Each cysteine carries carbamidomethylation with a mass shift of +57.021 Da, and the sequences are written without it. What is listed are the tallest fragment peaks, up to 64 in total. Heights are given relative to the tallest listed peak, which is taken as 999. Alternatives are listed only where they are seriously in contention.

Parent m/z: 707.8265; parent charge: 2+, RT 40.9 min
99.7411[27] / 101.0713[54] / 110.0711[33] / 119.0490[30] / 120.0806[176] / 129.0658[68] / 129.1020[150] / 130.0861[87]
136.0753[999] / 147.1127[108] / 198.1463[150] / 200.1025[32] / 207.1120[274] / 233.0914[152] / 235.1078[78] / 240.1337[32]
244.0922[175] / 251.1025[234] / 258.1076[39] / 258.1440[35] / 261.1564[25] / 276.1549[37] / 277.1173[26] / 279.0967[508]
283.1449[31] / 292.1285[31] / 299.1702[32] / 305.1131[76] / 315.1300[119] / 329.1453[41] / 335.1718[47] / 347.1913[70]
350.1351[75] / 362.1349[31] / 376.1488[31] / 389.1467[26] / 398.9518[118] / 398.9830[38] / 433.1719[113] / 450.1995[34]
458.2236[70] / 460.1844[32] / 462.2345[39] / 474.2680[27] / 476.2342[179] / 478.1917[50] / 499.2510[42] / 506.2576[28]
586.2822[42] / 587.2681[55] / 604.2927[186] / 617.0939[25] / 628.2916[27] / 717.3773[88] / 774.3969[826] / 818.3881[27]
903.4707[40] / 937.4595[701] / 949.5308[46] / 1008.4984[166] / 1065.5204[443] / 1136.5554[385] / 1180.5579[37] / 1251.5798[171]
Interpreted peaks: y1 +K 147.1127, y2 +E 276.1549, y3 +A 347.1913, y4 +E 476.2342, y5 +Q 604.2927, y6 +L 717.3773, y7 +G 774.3969, y8 +Y 937.4595, y9 +A 1008.4984, y10 +G 1065.5204, y11 +A 1136.5554, y12 +D 1251.5798, b2 +YD 279.0967, b3 +A 350.1351, b5 +GA 478.1917, y1-H2O 129.1020, y1-NH3 130.0861, y2-H2O 258.1440, y4-H2O 458.2236, y5-H2O 586.2822, y5-NH3 587.2681, b4-H2O 389.1467, b5-H2O 460.1844, a2 251.1025, a5 450.1995, internal AG 129.0658, internal AGA 200.1025, internal AY-CO 207.1120, internal AY 235.1078, internal DAG 244.0922, internal QE 258.1076, internal GAY 292.1285, internal GLQ 299.1702, internal DAGA 315.1300, internal QEA 329.1453, internal YGLQ 462.2345, Imm-Q 101.0713, Imm-Y 136.0753
ID: YDAGAYGLQEAEK [0.99]
Modified residues: none; Molecular formula: C62H91N15O23; Error: -2.0 ppm; Matched intensity: 82%; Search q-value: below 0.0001; Residues whose order the peaks leave open: none

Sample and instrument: Material from Schistosoma mansoni was analysed. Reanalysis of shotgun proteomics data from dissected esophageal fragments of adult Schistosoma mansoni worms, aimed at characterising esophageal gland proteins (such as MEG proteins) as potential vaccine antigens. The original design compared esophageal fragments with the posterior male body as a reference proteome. The sample: material: esophageal fragment of adult worm; time: adult, 45 days after mouse infection. The proteins underwent trypsin digestion. The instrument used was Q Exactive HF.